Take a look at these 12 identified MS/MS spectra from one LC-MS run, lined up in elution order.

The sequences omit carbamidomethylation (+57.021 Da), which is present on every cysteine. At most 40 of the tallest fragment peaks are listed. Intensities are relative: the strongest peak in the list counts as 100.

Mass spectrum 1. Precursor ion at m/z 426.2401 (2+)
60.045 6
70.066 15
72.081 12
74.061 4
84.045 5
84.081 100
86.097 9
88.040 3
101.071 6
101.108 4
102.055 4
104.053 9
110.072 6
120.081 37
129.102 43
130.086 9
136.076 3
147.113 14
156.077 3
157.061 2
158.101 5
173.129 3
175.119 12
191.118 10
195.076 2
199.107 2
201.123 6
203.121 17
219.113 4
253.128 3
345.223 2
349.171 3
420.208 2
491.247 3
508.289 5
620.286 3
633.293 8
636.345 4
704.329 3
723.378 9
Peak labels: 84.08 imm(K-NH3), 175.12 y1, 72.08 imm(V), 723.38 y6, 60.05 imm(S), 101.07 imm(Q), 84.05 imm(Q-NH3), 508.29 y4, 101.11 a1, 636.35 y5, 136.08 imm(Y), 199.11 b2-NH3, 345.22 y3
Interpretation: KSQYAVR
Conf.: 0.90
Modifications: none
Chemical formula: C37H62N12O11
Calculated mass: 850.4661 Da
Order taken from the database: A5-V6
Further peaks fit a co-eluting peptide: MVEAASDK (2+), giving 147.11 y1, 349.17 y3, 420.21 y4, 491.25 y5, 620.29 y6

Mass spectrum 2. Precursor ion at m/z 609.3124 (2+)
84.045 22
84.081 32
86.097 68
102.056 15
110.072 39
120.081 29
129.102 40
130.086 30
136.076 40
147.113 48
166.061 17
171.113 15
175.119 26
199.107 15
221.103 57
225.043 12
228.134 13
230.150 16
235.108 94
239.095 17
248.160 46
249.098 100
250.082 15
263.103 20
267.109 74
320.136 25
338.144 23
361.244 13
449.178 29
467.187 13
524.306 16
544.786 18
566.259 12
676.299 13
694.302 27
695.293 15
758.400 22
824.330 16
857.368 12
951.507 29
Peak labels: 249.10 b2-H2O, 267.11 b2, 86.10 imm(L/I), 147.11 y1, 248.16 y2, 136.08 imm(Y), 129.10 y1-H2O, 110.07 imm(H), 84.08 imm(K-NH3), 130.09 y1-NH3, 951.51 y8, 449.18 b4-H2O, 694.30 b6, 320.14 b3-H2O, 338.14 b3, 84.05 imm(E-H2O), 544.79 y9++, 230.15 y2-H2O, 524.31 y4, 102.06 a1, 676.30 b6-H2O, 228.13 internal VQ, 467.19 b4, 361.24 y3, 857.37 b7, 566.26 b5
Interpretation: EHAEVQYITK
Conf.: 0.99
Modifications: none
Chemical formula: C54H84N14O18
Calculated mass: 1216.6088 Da
Order taken from the database: none

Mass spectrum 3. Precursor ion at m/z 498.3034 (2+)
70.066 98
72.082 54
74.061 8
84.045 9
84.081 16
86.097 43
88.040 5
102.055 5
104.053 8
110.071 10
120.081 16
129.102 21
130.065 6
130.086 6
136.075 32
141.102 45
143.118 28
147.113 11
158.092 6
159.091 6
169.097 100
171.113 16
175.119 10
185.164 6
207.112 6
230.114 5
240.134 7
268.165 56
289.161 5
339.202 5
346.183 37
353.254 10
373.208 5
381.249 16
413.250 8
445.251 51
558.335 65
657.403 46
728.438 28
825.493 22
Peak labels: 169.10 internal AP, 70.07 imm(P), 558.34 y6, 268.17 b3, 72.08 imm(V), 445.25 y5, 657.40 y7, 141.10 internal AP-CO, 86.10 imm(L/I), 346.18 y4, 143.12 a2, 728.44 y8, 825.49 y9, 171.11 b2, 381.25 internal PAVI, 175.12 y1, 413.25 y9++, 240.13 internal APA, 158.09 y1-NH3, 339.20 b4, 289.16 y3
Interpretation: VAPAVIVGGGR
Conf.: 0.99
Modifications: none
Chemical formula: C44H78N14O12
Calculated mass: 994.5924 Da
Order taken from the database: V1-A2

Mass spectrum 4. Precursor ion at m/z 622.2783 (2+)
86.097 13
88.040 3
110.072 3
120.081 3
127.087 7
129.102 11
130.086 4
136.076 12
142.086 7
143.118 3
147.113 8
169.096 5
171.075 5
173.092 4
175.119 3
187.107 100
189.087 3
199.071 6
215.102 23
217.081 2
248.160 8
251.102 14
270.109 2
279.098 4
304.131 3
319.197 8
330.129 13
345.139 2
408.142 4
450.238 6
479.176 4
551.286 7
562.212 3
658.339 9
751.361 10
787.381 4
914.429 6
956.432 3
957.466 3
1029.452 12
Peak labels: 187.11 a2, 215.10 b2, 251.10 internal DY-CO, 330.13 b3, 1029.45 y9, 136.08 imm(Y), 129.10 y1-H2O, 751.36 y7, 147.11 y1, 248.16 y2, 319.20 y3, 551.29 y5, 450.24 y4, 914.43 y8, 130.09 y1-NH3, 408.14 internal DYE, 279.10 internal DY, 479.18 internal DYEA, 173.09 internal AT, 88.04 a1, 304.13 internal ATM
Interpretation: DVDYEATMATK
Conf.: 0.99
Modifications: none
Chemical formula: C52H82N12O21S
Calculated mass: 1242.5438 Da
Order taken from the database: D1-V2, E5-A6

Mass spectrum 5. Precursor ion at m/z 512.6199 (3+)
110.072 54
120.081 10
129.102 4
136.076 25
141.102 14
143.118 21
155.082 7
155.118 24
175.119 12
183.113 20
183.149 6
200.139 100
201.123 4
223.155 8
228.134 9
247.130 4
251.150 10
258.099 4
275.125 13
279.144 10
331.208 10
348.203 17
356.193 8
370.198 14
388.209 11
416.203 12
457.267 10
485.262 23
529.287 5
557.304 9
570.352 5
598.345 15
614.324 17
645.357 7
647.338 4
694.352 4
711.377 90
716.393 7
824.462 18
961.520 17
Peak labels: 200.14 a2, 711.38 y7, 110.07 imm(H), 485.26 internal PIHH, 824.46 y8, 961.52 y9, 348.20 internal PIH, 614.32 y6, 598.35 internal PIHHI, 275.13 internal HH, 175.12 y1, 388.21 internal IHH, 251.15 internal IH, 331.21 y3, 557.30 y5, 228.13 b2, 223.16 internal IH-CO, 356.19 y7++, 155.08 internal PG, 247.13 internal HH-CO, 694.35 y7-NH3
Interpretation: NIPIHHIPGPEGVR
Conf.: 0.99
Modifications: none
Chemical formula: C69H110N22O18
Calculated mass: 1534.8368 Da
Order taken from the database: N1-I2, P3-H5, P10-E11, G12-V13

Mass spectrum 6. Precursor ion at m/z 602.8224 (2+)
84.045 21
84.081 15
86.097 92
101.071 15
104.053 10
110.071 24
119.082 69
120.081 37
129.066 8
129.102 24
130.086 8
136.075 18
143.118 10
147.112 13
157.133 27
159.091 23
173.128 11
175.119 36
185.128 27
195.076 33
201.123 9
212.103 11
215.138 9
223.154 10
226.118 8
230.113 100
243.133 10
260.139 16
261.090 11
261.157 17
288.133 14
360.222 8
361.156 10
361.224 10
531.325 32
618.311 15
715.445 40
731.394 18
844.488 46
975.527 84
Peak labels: 230.11 b2, 86.10 imm(L/I), 975.53 y9, 844.49 y8, 715.45 y7, 175.12 y1, 531.33 y5, 157.13 internal LA-CO, 185.13 internal LA, 84.05 imm(E-H2O), 101.07 imm(Q), 173.13 internal LS-CO, 261.09 internal ME, 212.10 b2-H2O, 243.13 internal EL, 361.16 b3, 104.05 imm(M), 215.14 internal EL-CO, 201.12 internal LS, 129.07 internal AG
Interpretation: TQMELAGLSVR
Conf.: 0.99
Modifications: none
Chemical formula: C50H89N15O17S
Calculated mass: 1203.6282 Da
Order taken from the database: T1-Q2, L5-A6, G7-V10

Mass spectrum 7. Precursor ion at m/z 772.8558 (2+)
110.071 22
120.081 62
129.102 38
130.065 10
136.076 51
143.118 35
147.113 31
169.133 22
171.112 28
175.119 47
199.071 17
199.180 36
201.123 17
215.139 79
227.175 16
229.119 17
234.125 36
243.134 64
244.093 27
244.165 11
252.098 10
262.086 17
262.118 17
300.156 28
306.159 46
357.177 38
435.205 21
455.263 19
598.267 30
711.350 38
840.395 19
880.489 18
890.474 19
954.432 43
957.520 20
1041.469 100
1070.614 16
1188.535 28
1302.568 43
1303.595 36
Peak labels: 1041.47 y8, 215.14 a2, 243.13 b2, 120.08 imm(F), 136.08 imm(Y), 175.12 y1, 306.16 y2, 954.43 y7, 1302.57 y10, 711.35 y5, 357.18 b3, 234.13 internal NF-CO, 598.27 y4, 1188.54 y9, 244.09 internal EN, 435.21 y3, 840.40 y6, 262.12 internal NF
Interpretation: LENFSNELYEMR
Conf.: 0.99
Modifications: none
Chemical formula: C67H101N17O23S
Calculated mass: 1543.6977 Da
Order taken from the database: L1-E2

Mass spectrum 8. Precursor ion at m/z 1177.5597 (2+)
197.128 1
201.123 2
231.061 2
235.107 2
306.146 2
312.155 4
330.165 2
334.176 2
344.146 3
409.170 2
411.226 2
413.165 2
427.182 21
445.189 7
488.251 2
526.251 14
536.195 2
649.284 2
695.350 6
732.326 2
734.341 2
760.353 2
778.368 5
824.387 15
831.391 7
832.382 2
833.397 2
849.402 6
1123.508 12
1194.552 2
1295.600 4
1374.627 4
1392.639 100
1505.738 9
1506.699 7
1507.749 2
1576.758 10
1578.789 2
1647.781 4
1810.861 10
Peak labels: 1392.64 y13, 427.18 b4-H2O, 824.39 y7, 526.25 b5-H2O, 1123.51 y10, 1810.86 y17, 1576.76 y15, 1505.74 y14, 445.19 b4, 831.39 b8-H2O, 849.40 b8, 695.35 y6, 778.37 b7, 1647.78 y16, 1374.63 y13-H2O, 312.16 internal DLT-H2O, 1295.60 y12, 344.15 b3, 1194.55 y11, 306.15 internal YAA, 760.35 b7-H2O, 231.06 b2, 334.18 internal VYA, 330.17 internal DLT, 235.11 internal YA, 201.12 internal TV
Interpretation: DDLTVYAALPTAPSDEYGNVSR
Conf.: 0.99
Modifications: none
Chemical formula: C102H156N26O38
Calculated mass: 2353.1074 Da
Order taken from the database: P13-D15, Y17-R22

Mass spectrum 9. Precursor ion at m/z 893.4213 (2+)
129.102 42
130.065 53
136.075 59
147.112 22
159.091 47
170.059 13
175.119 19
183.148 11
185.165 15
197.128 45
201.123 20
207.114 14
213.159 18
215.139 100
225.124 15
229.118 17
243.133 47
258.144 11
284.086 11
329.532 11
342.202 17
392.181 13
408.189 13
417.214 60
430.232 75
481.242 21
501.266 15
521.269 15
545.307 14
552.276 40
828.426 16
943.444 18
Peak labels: 215.14 a2, 136.08 imm(Y), 243.13 b2, 159.09 imm(W), 129.10 y1-H2O, 552.28 y5, 147.11 y1, 481.24 y4, 201.12 internal LD-CO, 943.44 y8, 229.12 internal LD, 828.43 y7, 225.12 b2-H2O, 392.18 internal LDY
Interpretation: ELEGDWLDYLAGNYK
Conf.: 0.90
Modifications: none
Chemical formula: C82H116N18O27
Calculated mass: 1784.8257 Da
Order taken from the database: E1-L2, E3-L7, Y9-L10, G12-Y14

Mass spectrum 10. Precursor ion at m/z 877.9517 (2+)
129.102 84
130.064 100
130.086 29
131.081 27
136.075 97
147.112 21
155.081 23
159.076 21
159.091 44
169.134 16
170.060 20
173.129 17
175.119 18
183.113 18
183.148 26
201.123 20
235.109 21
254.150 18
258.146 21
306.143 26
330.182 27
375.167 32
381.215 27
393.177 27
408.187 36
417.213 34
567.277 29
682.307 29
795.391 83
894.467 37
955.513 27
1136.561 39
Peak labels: 136.08 imm(Y), 129.10 y1-H2O, 795.39 y6, 1136.56 y9, 894.47 y7, 375.17 b4-H2O, 130.09 y1-NH3, 682.31 y5, 567.28 y4, 131.08 a2, 393.18 b4, 306.14 b3, 147.11 y1, 235.11 internal FS, 159.08 b2, 258.15 y2-NH3, 201.12 internal SL, 183.11 internal SL-H2O, 173.13 internal SL-CO
Interpretation: SAFSLLNQVIDEYQK
Conf.: 0.99
Modifications: none
Chemical formula: C79H123N19O26
Calculated mass: 1753.8887 Da
Order taken from the database: S1-A2, N7-Q8, E12-Q14

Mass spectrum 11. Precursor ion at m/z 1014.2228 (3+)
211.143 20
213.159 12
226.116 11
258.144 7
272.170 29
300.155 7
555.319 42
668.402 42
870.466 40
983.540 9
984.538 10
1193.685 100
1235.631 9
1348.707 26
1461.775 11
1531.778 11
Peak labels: 1193.69 y11, 668.40 y6, 555.32 y5, 870.47 y8, 272.17 y2, 1348.71 b13, 211.14 internal PL, 213.16 b2, 1461.78 b14, 984.54 y9 13C, 983.54 y9, 1235.63 b12, 300.16 internal VAE, 258.14 internal SVA
Interpretation: IVLAASGVEHEELLSVAEPLLSDLPSVPR
Conf.: 0.90
Modifications: none
Chemical formula: C136H226N34O44
Calculated mass: 3039.6492 Da
Order taken from the database: I1-V2, L3-E12, S15-E18, P19-L20, S22-D23, P25-V27, P28-R29

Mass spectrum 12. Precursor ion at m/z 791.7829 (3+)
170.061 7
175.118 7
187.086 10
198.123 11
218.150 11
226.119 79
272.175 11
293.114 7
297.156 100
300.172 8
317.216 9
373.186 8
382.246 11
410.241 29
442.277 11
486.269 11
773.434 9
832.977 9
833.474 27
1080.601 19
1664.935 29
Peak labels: 297.16 internal PQA, 1664.94 y15, 410.24 internal PQAI, 1080.60 y10, 486.27 internal IPQF, 272.18 a2, 218.15 y2, 832.98 y15++, 317.22 y3, 773.43 y7, 300.17 b2, 373.19 internal PQF
Interpretation: LWPQAIPQFLVGHLDLLDVAK
Conf.: 0.90
Modifications: none
Chemical formula: C114H177N27O28
Calculated mass: 2372.3256 Da
Order taken from the database: L1-W2, P3-I6, P7-V11, G12-L14, D15-D18, A20-K21

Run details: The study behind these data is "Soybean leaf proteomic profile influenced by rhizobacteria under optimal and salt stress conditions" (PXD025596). Sample from Glycine max. Conditions of this sample: material: leaf; setting: growth chamber, vermiculite; time: 28 days after planting. The proteins were cleaved with trypsin. The mass spectrometer used for acquisition was Q Exactive HF.